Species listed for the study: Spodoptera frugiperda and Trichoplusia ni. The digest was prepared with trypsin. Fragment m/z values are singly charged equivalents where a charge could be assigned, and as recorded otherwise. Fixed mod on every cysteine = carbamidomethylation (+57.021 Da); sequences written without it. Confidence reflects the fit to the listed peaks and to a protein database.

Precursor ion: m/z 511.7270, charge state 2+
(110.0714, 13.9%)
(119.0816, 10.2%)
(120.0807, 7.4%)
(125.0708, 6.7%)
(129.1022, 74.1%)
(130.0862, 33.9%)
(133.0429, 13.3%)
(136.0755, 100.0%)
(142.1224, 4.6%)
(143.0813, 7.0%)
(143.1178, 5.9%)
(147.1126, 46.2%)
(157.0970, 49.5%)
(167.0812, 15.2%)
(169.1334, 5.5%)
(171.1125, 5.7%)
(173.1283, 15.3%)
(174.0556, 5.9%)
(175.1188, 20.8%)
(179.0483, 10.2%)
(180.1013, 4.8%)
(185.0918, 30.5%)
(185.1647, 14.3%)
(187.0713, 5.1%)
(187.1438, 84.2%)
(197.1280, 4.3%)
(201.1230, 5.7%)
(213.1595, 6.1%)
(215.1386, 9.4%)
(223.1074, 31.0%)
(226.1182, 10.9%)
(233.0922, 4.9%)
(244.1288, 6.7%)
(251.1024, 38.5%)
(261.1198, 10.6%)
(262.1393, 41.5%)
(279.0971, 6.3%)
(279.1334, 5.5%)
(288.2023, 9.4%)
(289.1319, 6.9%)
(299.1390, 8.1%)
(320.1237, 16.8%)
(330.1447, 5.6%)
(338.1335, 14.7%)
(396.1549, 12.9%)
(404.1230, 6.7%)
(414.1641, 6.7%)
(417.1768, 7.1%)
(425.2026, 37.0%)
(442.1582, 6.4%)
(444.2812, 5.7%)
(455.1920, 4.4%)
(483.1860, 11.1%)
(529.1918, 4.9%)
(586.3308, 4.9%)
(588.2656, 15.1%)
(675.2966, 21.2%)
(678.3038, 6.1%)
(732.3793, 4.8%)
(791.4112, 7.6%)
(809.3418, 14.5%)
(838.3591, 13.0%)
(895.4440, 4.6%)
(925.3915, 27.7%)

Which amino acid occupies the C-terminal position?
The residue is lysine (K).

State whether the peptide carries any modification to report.
No, there is none to report.

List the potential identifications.
PSYSYYDK
P(correct): 0.99

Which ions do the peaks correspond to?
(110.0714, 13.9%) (unknown)
(119.0816, 10.2%) (unknown)
(120.0807, 7.4%) (unknown)
(125.0708, 6.7%) (unknown)
(129.1022, 74.1%) (y1-H2O)
(130.0862, 33.9%) (y1-NH3)
(133.0429, 13.3%) (unknown)
(136.0755, 100.0%) (imm(Y))
(142.1224, 4.6%) (unknown)
(143.0813, 7.0%) (unknown)
(143.1178, 5.9%) (unknown)
(147.1126, 46.2%) (y1)
(157.0970, 49.5%) (a2)
(167.0812, 15.2%) (b2-H2O)
(169.1334, 5.5%) (unknown)
(171.1125, 5.7%) (unknown)
(173.1283, 15.3%) (unknown)
(174.0556, 5.9%) (unknown)
(175.1188, 20.8%) (unknown)
(179.0483, 10.2%) (unknown)
(180.1013, 4.8%) (unknown)
(185.0918, 30.5%) (b2)
(185.1647, 14.3%) (unknown)
(187.0713, 5.1%) (unknown)
(187.1438, 84.2%) (unknown)
(197.1280, 4.3%) (unknown)
(201.1230, 5.7%) (unknown)
(213.1595, 6.1%) (unknown)
(215.1386, 9.4%) (unknown)
(223.1074, 31.0%) (internal SY-CO)
(226.1182, 10.9%) (unknown)
(233.0922, 4.9%) (internal SY-H2O)
(244.1288, 6.7%) (y2-H2O)
(251.1024, 38.5%) (internal SY)
(261.1198, 10.6%) (unknown)
(262.1393, 41.5%) (y2)
(279.0971, 6.3%) (internal YD)
(279.1334, 5.5%) (unknown)
(288.2023, 9.4%) (unknown)
(289.1319, 6.9%) (unknown)
(299.1390, 8.1%) (unknown)
(320.1237, 16.8%) (internal SYS-H2O)
(330.1447, 5.6%) (b3-H2O)
(338.1335, 14.7%) (internal SYS)
(396.1549, 12.9%) (internal YSY-H2O)
(404.1230, 6.7%) (unknown)
(414.1641, 6.7%) (internal YSY)
(417.1768, 7.1%) (b4-H2O)
(425.2026, 37.0%) (y3)
(442.1582, 6.4%) (internal YYD)
(444.2812, 5.7%) (unknown)
(455.1920, 4.4%) (unknown)
(483.1860, 11.1%) (unknown)
(529.1918, 4.9%) (internal SYYD)
(586.3308, 4.9%) (unknown)
(588.2656, 15.1%) (y4)
(675.2966, 21.2%) (y5)
(678.3038, 6.1%) (unknown)
(732.3793, 4.8%) (unknown)
(791.4112, 7.6%) (unknown)
(809.3418, 14.5%) (unknown)
(838.3591, 13.0%) (y6)
(895.4440, 4.6%) (unknown)
(925.3915, 27.7%) (y7)

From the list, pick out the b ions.
b2.

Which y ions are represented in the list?
y1, y2, y3, y4, y5, y6 and y7.